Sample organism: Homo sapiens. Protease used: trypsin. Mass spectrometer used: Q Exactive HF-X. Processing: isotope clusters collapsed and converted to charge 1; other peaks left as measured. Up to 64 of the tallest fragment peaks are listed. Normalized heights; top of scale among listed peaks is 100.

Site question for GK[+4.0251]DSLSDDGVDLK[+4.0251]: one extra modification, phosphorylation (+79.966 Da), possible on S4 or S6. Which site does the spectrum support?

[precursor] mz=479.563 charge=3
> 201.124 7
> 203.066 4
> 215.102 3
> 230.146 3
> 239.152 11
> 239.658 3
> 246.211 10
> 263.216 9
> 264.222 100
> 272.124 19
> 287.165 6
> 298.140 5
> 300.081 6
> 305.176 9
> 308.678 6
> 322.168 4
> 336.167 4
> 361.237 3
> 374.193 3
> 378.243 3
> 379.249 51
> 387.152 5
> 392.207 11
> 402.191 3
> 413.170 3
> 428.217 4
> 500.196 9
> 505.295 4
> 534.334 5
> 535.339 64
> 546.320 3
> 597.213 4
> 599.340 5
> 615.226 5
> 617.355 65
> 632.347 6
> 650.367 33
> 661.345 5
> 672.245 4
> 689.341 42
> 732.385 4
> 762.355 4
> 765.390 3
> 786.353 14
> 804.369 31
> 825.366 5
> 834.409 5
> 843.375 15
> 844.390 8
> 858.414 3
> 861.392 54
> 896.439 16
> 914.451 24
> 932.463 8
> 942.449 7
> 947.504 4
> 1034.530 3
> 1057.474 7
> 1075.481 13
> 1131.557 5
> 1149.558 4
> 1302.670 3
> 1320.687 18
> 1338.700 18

The observation of b4+ at 392.207 and b5+ at 505.295 is consistent with S6 and inconsistent with S4. The modification is placed on S6, which gives GK[+4.0251]DSLS[+79.9663]DDGVDLK[+4.0251].

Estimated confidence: firm
Explained peaks: internal SL = 201.124, internal DS = 203.066, internal VD = 215.102, y2-H2O+ = 246.211, y2+ = 264.222, internal DGV = 272.124, b3-H2O+ = 287.165, b3+ = 305.176, y3-H2O+ = 361.237, y3+ = 379.249, internal DDGV = 387.152, b4+ = 392.207, b5+ = 505.295, y5+ = 535.339, y6+ = 650.367, b7-H3PO4+ = 689.341, y7+ = 765.390, b8-H3PO4+ = 804.369, y8-H3PO4+ = 834.409, b9-H3PO4+ = 861.392, y9-H3PO4+ = 947.504, y10-H3PO4+ = 1034.530, b11-H3PO4+ = 1075.481, y11-H3PO4+ = 1149.558